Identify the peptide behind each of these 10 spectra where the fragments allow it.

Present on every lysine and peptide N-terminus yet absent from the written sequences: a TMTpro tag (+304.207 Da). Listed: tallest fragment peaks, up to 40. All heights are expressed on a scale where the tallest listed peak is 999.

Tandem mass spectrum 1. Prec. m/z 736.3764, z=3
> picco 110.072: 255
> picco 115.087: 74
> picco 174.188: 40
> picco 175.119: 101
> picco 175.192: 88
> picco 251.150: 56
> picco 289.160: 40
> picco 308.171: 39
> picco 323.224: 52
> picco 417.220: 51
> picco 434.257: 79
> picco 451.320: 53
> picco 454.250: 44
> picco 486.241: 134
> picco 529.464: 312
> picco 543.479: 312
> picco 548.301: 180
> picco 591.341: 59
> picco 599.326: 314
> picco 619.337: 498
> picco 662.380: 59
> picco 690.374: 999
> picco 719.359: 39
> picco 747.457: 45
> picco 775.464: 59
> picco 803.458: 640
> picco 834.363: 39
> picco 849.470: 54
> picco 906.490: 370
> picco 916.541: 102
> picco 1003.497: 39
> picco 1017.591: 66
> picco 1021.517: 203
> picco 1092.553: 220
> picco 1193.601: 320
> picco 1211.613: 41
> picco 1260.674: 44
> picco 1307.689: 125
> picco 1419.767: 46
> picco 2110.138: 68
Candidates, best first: {"ENAALLTANGLHLS(ph)QNR isolated at M+1": 0.90}
Calculated monoisotopic mass: 2205.1228 Da
From protein: Synaptopodin (SYNPO, Q8N3V7)
Annotation:
110.07: imm. H
175.12: y1
251.15: int. LH
289.16: y2
308.17: int. GLH
417.22: y3
434.26: b1
486.24: y4-H3PO4
548.30: b2
591.34: a3
599.33: y5-H3PO4
619.34: b3
662.38: a4
690.37: b4
775.46: a5
803.46: b5
834.36: y6
849.47: y7-H3PO4
906.49: y8-H3PO4
916.54: b6
1017.59: b7

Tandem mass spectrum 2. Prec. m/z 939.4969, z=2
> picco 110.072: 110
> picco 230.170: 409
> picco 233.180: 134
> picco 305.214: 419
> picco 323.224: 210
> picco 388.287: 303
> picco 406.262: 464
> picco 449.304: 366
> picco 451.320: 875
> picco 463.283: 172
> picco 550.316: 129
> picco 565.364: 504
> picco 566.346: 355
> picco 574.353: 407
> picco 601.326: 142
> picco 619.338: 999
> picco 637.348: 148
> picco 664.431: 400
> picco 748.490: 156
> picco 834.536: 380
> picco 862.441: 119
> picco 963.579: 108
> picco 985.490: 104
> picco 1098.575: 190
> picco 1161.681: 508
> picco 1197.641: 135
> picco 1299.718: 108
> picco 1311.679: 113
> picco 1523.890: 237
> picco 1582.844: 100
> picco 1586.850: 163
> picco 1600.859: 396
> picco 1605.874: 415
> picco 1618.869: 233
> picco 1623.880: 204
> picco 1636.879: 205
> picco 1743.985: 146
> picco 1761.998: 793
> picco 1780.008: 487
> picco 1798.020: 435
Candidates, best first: {"TGSSPT(ph)Q(deam)GIVNK": 0.85, "something else": 0.15}
Calculated monoisotopic mass: 1876.9793 Da
Precursor mass error: -0.0 ppm
From protein: C-Jun-amino-terminal kinase-interacting protein 3 (MAPK8IP3, Q9UPT6)
Annotation:
305.21: cleaved tag
406.26: b1
451.32: y1
463.28: b2
550.32: b3
565.36: y2
619.34: b4-H2O
637.35: b4
664.43: y3
834.54: y5
963.58: y6

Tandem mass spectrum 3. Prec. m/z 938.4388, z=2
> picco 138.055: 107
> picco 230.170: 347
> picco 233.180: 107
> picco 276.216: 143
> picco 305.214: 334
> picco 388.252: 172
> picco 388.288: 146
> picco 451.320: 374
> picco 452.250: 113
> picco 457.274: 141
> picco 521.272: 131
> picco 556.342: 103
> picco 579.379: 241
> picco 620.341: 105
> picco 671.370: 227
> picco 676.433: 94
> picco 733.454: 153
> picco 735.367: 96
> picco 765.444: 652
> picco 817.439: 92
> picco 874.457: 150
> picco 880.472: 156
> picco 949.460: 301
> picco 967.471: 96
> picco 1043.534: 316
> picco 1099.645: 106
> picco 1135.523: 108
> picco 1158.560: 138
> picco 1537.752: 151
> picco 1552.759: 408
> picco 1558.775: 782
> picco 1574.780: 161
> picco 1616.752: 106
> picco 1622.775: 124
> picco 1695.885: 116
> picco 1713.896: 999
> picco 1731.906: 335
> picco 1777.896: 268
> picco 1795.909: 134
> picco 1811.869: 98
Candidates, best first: {"M(ox)SVDY(ph)N(deam)GEQK": 0.40, "something else": 0.60}
Annotation:
305.21: cleaved tag
451.32: y1
452.25: b1
521.27: b2-H2O
579.38: y2
620.34: b3-H2O
735.37: b4-H2O
765.44: y4
880.47: y5

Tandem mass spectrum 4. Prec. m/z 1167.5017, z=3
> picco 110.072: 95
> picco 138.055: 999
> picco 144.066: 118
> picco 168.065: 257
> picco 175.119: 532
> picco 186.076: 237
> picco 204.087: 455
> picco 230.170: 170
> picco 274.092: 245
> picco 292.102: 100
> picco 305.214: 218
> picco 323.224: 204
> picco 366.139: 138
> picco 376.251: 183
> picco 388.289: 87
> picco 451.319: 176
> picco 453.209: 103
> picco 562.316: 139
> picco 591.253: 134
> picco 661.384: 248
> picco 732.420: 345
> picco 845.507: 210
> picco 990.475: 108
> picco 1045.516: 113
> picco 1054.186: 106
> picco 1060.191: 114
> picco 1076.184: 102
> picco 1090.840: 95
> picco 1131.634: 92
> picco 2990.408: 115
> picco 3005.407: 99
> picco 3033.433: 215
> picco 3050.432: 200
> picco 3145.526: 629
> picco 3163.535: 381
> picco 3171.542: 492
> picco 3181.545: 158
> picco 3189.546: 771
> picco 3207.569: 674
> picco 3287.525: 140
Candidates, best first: no confident match

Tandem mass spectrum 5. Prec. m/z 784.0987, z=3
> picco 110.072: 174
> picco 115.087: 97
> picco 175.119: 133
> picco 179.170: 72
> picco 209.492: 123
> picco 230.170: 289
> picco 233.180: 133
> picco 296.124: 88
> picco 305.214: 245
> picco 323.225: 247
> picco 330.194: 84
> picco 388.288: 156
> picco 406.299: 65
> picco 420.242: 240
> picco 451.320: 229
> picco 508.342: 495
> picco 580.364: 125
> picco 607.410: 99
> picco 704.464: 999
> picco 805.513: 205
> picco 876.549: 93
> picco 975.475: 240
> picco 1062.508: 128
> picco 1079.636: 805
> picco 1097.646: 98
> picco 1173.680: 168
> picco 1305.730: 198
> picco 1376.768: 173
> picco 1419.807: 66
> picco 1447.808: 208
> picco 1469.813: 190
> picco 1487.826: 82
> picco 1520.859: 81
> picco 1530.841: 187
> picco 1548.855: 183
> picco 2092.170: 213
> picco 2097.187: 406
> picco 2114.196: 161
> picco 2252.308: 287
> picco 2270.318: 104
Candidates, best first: {"N(deam)GT(ph)KSPEAATPVGK": 0.90}
Calculated monoisotopic mass: 2349.2763 Da
Precursor mass error: -0.9 ppm
From protein: Protein TASOR 2 (TASOR2, Q5VWN6)
Annotation:
305.21: cleaved tag
420.24: b1
451.32: y1
508.34: y2
607.41: y3
704.46: y4
805.51: y5
876.55: y6
1079.64: b5-H3PO4
1173.68: y9
1305.73: b7-H3PO4
1376.77: b8-H3PO4
1447.81: b9-H3PO4
1548.86: b10-H3PO4

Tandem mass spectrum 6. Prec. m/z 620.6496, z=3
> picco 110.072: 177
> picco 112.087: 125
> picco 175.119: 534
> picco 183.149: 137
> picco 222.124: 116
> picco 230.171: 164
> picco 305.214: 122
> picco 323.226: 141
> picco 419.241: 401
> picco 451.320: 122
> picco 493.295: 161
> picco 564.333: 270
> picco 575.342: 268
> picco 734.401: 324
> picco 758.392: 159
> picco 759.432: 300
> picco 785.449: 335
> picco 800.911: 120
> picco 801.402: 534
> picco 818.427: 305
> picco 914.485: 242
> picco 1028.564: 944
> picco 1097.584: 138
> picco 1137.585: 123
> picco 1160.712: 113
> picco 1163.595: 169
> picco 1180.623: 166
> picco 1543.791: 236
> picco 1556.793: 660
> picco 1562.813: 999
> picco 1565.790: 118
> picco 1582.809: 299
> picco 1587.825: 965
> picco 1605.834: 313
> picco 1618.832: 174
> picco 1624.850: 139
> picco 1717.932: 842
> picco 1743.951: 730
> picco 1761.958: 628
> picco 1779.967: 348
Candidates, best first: {"STATS(ph)PLGGERPFR": 0.90, "STAT(ph)SPLGGERPFR": 0.05}
Calculated monoisotopic mass: 1858.9263 Da
Precursor mass error: +0.4 ppm
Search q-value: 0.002
From protein: LIM and calponin homology domains-containing protein 1 (LIMCH1, Q9UPQ0)
Annotation, taking the likeliest candidate:
112.09: imm. R-NH3
175.12: y1
305.21: cleaved tag
419.24: y3
493.30: b2
564.33: b3
575.34: y4
734.40: b5-H3PO4
801.40: y7-NH3
818.43: y7
914.49: y8-NH3
1028.56: y9
1097.58: y10-H3PO4

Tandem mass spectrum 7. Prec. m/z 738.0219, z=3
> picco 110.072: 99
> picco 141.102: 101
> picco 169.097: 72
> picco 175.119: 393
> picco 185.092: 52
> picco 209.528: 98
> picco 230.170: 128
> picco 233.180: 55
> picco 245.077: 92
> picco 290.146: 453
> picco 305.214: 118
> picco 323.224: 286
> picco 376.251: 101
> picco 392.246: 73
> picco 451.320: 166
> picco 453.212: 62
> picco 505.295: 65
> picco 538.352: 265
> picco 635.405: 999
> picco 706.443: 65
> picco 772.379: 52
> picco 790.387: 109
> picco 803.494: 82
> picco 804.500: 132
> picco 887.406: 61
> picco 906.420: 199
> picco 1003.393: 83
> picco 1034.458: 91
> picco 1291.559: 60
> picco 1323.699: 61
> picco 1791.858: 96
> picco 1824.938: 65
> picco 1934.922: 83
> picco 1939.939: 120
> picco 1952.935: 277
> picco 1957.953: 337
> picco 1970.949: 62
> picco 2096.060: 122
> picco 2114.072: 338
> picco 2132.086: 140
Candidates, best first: {"AES(ph)SEDETSSPAPSK isolated at M+2": 0.55, "AESS(ph)EDETSSPAPSK isolated at M+2": 0.45}
From protein: Rab-interacting lysosomal protein (RILP, Q96NA2)
Annotation, taking the likeliest candidate:
305.21: cleaved tag
376.25: b1
451.32: y1
505.30: b2
538.35: y2
635.41: y3
706.44: y4
790.39: b5-H3PO4
803.49: y5
804.50: y5 isotope
1003.39: b6
1034.46: b7-H3PO4

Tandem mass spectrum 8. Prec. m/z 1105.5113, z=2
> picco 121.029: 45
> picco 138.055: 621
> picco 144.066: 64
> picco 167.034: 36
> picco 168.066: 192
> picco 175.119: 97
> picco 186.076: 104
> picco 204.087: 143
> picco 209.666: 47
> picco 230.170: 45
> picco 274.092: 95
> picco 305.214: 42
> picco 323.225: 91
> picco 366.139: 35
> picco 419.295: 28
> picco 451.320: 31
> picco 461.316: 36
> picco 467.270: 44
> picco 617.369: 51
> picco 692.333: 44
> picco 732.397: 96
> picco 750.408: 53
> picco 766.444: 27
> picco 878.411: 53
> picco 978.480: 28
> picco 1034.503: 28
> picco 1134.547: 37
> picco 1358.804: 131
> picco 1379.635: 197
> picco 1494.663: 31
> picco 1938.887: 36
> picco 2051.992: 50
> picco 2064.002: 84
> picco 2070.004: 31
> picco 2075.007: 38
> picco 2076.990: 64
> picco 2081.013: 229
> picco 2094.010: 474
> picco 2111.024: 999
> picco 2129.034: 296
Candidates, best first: {"RSS(ph)DSWEVWGSASTNR isolated at M+1": 0.55, "RS(ph)SDSWEVWGSASTNR isolated at M+1": 0.30}
From protein: ADP-ribosylation factor GTPase-activating protein 1 (ARFGAP1, Q8N6T3)
Annotation, taking the likeliest candidate:
175.12: y1
305.21: cleaved tag
461.32: b1
617.37: b3-H3PO4
692.33: y7
732.40: b4-H3PO4
878.41: y8
1134.55: b7-H3PO4
1379.64: y12
1494.66: y13

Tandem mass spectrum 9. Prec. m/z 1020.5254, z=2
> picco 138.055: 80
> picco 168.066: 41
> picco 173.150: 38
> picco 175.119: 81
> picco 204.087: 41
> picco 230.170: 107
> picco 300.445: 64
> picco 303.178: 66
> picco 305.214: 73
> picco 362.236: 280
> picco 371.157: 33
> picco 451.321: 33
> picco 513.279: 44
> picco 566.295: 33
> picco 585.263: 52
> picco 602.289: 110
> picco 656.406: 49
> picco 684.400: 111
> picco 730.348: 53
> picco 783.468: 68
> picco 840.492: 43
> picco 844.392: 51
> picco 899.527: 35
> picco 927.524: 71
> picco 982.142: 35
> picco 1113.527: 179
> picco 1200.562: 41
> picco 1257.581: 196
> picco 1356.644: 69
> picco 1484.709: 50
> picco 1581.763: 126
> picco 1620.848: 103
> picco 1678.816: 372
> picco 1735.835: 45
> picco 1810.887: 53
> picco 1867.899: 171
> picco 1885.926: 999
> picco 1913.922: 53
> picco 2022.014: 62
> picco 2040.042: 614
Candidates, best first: {"GPPGAVGSP(ox)GVNGAP(ox)GEAGR": 0.70, "something else": 0.30}
Annotation:
175.12: y1
303.18: y3
305.21: cleaved tag
362.24: b1
371.16: int. AP(ox)GE
585.26: y6-NH3
602.29: y6
656.41: a5
684.40: b5
730.35: y8
783.47: b6
840.49: b7
844.39: y9
899.53: a8
927.52: b8
1113.53: y12
1200.56: y13
1257.58: y14
1356.64: y15
1484.71: y17
1581.76: y18
1678.82: y19
2040.04: prec

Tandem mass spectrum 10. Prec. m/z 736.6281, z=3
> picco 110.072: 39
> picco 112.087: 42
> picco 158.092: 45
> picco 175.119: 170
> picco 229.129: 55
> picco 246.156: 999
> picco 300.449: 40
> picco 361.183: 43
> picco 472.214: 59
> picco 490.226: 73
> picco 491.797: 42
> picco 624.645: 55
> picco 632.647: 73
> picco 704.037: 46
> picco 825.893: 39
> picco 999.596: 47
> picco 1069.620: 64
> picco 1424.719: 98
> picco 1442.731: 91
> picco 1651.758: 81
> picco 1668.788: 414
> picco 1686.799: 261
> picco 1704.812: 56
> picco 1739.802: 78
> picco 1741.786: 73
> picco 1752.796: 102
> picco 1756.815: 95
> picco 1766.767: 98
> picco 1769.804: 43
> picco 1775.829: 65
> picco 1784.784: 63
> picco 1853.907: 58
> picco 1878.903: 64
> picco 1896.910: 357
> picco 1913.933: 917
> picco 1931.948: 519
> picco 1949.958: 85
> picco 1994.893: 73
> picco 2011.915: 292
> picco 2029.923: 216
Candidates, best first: {"RAS(ph)VRGS(ph)S(ph)EEDEDAR": 0.75, "something else": 0.25}
Annotation:
112.09: imm. R-NH3
158.09: y1-NH3
175.12: y1
229.13: y2-NH3
246.16: y2
361.18: y3
472.21: y4-H2O
490.23: y4

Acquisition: Taxon: Homo sapiens. The protease here was trypsin. Spectra from Q Exactive HF-X. Multiply charged fragments may be listed at their singly charged m/z, since the data were charge-deconvoluted.